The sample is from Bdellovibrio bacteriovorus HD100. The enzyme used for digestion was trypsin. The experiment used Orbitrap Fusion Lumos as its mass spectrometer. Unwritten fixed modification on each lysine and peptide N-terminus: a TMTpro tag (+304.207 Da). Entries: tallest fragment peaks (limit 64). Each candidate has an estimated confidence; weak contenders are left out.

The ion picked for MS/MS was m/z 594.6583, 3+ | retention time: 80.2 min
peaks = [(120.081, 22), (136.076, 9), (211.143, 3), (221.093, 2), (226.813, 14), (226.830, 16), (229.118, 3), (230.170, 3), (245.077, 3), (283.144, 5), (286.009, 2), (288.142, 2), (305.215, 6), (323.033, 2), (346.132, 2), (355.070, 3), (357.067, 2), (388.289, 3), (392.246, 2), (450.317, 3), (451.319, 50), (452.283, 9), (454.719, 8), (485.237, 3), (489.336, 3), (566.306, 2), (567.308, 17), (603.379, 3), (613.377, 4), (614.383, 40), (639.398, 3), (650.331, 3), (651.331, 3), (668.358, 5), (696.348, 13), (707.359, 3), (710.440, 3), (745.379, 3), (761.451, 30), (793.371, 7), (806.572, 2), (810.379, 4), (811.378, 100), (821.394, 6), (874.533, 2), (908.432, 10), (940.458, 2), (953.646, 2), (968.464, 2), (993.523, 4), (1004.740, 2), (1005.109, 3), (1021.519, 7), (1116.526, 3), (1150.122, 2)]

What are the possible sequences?
FDEDPIFYK (confident)

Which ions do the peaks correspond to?
120.081 (Imm-F), 136.076 (Imm-Y), 211.143 (int(PI)), 245.077 (int(DE)), 305.215 (intact tag), 451.319 (y(1)), 452.283 (b(1)), 567.308 (b(2)), 614.383 (y(2)), 668.358 (a(3)), 696.348 (b(3)), 761.451 (y(3)), 793.371 (b(4)-18), 811.378 (b(4)), 874.533 (y(4)), 908.432 (b(5)), 993.523 (a(6)), 1021.519 (b(6))
Likely interfering peptide: SEEGNFFYGVEVASTK, 4+, precursor 593.81. Ions: 639.398 (y(3)), 650.331 (b(3)), 710.440 (y(4)), 821.394 (b(5)), 968.464 (b(6))